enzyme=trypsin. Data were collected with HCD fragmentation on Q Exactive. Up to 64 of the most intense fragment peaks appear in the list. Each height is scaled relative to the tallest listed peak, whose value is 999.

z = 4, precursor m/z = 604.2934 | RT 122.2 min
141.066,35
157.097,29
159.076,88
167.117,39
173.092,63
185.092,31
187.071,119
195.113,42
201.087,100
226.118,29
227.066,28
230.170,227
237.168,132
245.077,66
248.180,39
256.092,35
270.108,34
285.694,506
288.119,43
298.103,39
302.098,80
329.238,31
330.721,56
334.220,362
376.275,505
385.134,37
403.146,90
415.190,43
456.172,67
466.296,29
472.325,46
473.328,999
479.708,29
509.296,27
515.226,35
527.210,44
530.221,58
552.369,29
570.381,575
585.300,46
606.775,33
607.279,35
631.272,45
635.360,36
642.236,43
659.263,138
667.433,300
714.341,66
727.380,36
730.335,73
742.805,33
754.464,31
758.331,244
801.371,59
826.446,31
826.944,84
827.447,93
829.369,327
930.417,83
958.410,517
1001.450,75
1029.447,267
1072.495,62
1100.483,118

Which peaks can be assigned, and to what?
{"141.07": "internal TG-18", "157.10": "internal SP-28", "159.08": "internal TG", "167.12": "internal PP-28", "173.09": "internal AT", "185.09": "internal SP", "187.07": "internal GE", "195.11": "internal PP", "201.09": "internal AE", "227.07": "b2-18", "230.17": "intact tag", "237.17": "y2^2+", "245.08": "b2", "270.11": "internal TGE-18", "285.69": "y3^2+", "288.12": "internal TGE", "302.10": "internal GED", "334.22": "y4^2+", "376.28": "y1", "403.15": "internal TGED", "415.19": "b7^2+", "473.33": "y2", "479.71": "b8^2+", "515.23": "b9^2+", "530.22": "b4", "552.37": "y3-18", "570.38": "y3", "631.27": "a5", "642.24": "b5-17", "659.26": "b5", "667.43": "y4", "730.34": "a6", "742.81": "b14-18^2+", "754.46": "y5", "758.33": "b6", "801.37": "a7", "829.37": "b7", "930.42": "a8", "958.41": "b8", "1001.45": "a9", "1029.45": "b9", "1072.50": "a10", "1100.48": "b10"}

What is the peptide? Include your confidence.
(+42.01)-SDEREVAEAATGEDASSPPPK(+229.16)
Assignment confidence: almost certain

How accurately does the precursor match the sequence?
Calculated m/z 604.2935 implies an error of -0.1 ppm.

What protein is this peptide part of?
Synaptic vesicle membrane protein VAT-1 homolog (VAT1, Q99536), residues 2 to 22.

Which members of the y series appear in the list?
y1, y2, y3, y4 and y5.

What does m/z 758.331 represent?
What appears at m/z 758.331 is b6, namely the first 6 residues (SDEREV), charge 1+.